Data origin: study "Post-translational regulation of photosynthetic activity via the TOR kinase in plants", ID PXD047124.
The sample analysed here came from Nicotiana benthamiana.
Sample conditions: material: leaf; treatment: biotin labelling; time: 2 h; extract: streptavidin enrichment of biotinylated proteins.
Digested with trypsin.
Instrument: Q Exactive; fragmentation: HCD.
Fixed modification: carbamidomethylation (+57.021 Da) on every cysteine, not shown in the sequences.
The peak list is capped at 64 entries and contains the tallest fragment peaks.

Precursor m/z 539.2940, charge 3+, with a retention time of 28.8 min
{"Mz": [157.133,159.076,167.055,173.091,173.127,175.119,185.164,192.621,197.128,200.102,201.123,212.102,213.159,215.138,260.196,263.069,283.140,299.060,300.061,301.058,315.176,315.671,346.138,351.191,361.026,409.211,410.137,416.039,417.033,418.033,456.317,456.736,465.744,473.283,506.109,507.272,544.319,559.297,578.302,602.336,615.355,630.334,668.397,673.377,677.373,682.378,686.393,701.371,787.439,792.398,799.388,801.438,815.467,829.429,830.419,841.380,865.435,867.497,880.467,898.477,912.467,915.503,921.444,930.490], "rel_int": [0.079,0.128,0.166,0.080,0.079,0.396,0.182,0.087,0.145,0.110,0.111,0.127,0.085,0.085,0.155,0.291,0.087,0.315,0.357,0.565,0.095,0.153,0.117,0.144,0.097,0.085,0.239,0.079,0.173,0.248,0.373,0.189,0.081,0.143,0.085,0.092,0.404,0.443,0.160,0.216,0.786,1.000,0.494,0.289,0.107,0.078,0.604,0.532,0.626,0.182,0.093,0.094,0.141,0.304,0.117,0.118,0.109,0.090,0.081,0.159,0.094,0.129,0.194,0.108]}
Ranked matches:
- RGTPFAAQTAAANAIR 0.99
Modified residues: none
Monoisotopic mass: 1614.8590 Da
Error: +0.7 ppm
Explained intensity: 52%
Cleavages seen: 10 of 15
Neutral mass: 1614.860 Da
Stretches of unproven order: R1-T3, P4-F5, N13-I15
Matched peaks:
159.076,internal GT
173.091,internal TA
175.119,y1
200.102,internal AQ
315.176,b3
315.671,b6^2
351.191,b7^2
456.736,b9-18^2
465.744,b9^2
473.283,y4
544.319,y5
559.297,b5
602.336,a6
615.355,y6
630.334,b6
673.377,a7
686.393,y7
701.371,b7
787.439,y8
801.438,a8
829.429,b8
898.477,y9-17
912.467,b9-18
915.503,y9